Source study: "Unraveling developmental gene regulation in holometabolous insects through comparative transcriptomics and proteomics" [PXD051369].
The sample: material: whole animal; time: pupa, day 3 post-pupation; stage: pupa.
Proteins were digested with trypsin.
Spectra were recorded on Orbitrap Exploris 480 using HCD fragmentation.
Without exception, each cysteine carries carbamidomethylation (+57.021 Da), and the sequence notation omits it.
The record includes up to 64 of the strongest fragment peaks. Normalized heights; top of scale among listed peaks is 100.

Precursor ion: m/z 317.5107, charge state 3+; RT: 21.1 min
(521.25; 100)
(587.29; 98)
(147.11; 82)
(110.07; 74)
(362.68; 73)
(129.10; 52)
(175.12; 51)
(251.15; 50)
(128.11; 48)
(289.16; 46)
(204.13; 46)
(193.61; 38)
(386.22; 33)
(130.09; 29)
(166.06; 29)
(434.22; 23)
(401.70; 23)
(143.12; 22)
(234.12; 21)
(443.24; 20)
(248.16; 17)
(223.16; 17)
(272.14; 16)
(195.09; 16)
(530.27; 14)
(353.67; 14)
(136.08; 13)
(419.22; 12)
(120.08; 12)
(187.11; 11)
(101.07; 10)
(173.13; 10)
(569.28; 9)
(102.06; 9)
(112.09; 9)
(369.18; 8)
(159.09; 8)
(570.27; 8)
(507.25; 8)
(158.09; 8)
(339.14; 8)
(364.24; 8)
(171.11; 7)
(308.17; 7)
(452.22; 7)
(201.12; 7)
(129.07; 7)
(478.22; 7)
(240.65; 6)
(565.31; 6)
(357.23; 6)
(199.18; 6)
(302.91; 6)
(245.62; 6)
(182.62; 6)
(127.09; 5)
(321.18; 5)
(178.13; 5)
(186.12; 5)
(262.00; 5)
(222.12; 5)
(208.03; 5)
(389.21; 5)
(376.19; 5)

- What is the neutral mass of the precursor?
  949.510 Da, the result of (m/z minus 1.00728) times 3.

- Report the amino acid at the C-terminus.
  That is arginine (R).

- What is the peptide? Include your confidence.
  LLHGSGPNR
P(correct): 0.99

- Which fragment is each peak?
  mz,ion
587.29,y6
110.07,imm(H)
362.68,y7^2
175.12,y1
251.15,int(LH)
289.16,y2
193.61,y3^2
386.22,y3
443.24,y4
223.16,int(LH-28)
272.14,y2-17
195.09,int(HG)
530.27,y5
353.67,y7-18^2
419.22,y8^2
569.28,y6-18
112.09,imm(R-17)
570.27,y6-17
158.09,y1-17
339.14,int(HGSG)
364.24,b3
308.17,int(LHG)
565.31,b6
199.18,a2
182.62,b3^2
222.12,y4^2

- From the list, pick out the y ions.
  y1, y2, y3, y4, y5, y6, y7 and y8.

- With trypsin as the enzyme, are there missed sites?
  None present.

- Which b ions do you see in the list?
  b3 and b6.